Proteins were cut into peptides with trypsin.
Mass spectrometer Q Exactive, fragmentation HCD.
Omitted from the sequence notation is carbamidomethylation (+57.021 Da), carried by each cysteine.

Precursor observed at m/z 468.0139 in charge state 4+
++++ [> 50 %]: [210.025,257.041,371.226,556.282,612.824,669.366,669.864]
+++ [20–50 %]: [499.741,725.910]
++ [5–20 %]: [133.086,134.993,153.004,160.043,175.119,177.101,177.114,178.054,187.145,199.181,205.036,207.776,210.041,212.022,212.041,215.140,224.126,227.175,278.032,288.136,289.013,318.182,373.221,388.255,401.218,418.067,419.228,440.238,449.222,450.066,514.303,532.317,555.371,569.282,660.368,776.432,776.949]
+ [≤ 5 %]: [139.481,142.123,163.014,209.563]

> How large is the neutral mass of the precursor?
From (m/z − 1.00728) × 4 we get 1868.026 Da.

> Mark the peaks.
175.119: y1; 440.238: y3; 569.282: y4; 449.222: y7^2+; 499.741: y8^2+; 556.282: y9^2+; 612.824: y10^2+; 669.366: y11^2+; 725.910: y12^2+; 776.432: y13^2+; 318.182: b3; 419.228: b4; 532.317: b5; 660.368: y11-18^2+; 401.218: b4-18; 514.303: b5-18; 669.864: y11^2+ 13C

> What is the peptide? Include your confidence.
LGFTIILLTGRDEHQR (confidence 0.99)

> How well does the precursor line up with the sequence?
Calculation gives m/z 468.0140, hence an error of -0.2 ppm.

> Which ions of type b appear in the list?
b3, b4 and b5.